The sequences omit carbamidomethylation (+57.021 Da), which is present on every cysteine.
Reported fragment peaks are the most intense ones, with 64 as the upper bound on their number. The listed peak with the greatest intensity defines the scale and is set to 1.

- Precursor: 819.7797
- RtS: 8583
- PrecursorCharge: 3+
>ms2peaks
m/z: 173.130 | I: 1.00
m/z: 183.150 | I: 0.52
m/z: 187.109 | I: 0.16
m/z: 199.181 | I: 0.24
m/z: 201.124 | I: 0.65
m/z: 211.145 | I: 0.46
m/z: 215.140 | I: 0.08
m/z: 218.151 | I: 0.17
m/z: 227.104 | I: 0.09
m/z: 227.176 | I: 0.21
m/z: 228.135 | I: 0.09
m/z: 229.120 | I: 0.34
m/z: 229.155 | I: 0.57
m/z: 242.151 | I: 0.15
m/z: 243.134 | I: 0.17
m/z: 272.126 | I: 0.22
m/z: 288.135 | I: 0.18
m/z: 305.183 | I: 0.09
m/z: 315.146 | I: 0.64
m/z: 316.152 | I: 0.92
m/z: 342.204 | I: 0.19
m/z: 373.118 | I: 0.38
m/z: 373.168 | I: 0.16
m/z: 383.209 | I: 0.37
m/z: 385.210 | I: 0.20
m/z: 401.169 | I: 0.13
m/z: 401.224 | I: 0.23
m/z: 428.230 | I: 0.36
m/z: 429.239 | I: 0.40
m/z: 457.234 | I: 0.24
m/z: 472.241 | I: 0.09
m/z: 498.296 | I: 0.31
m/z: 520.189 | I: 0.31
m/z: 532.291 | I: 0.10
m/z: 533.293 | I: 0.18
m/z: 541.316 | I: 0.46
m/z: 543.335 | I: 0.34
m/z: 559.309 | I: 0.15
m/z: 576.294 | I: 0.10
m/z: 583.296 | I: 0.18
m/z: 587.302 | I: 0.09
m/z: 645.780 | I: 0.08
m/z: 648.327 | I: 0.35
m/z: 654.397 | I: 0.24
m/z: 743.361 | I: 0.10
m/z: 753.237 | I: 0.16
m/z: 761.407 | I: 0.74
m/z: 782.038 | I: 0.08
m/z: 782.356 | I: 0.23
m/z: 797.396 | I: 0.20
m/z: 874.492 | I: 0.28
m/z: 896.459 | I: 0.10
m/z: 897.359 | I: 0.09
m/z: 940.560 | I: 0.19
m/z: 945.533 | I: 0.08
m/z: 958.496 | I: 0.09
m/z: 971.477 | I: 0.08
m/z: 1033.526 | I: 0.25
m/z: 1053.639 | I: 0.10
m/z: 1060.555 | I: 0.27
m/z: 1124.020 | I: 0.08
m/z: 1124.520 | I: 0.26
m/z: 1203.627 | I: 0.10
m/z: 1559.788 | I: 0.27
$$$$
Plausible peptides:
1. SIDLLDLKPSTDVDAILDDISAK, 0.99
Mods: none; Formula: C107H181N25O40; Calculated monoisotopic mass: 2456.2898 Da; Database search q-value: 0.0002; Species: Nematostella vectensis; Measured neutral mass: 2456.317 Da
What each peak is: 173.130: a2, 201.124: b2, 218.151: y2, 305.183: y3, 316.152: b3, 342.204: internal-IDL, 401.169: internal-PSTD, 429.239: b4, 457.234: internal-DLLD, 498.296: b9(2+), 533.293: y5, 648.327: y6, 761.407: y7, 874.492: y8, 945.533: y9, 958.496: y18(2+), 1060.555: y10, 1559.788: y15

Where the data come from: Biological source: Nematostella vectensis. Conditions of this sample: material: whole polyps (3 females pooled); strain: North Carolina population; treatment: control (20 °C, normal conditions). Cleavage enzyme: trypsin. The instrument in this experiment was Q Exactive; ions were fragmented by HCD.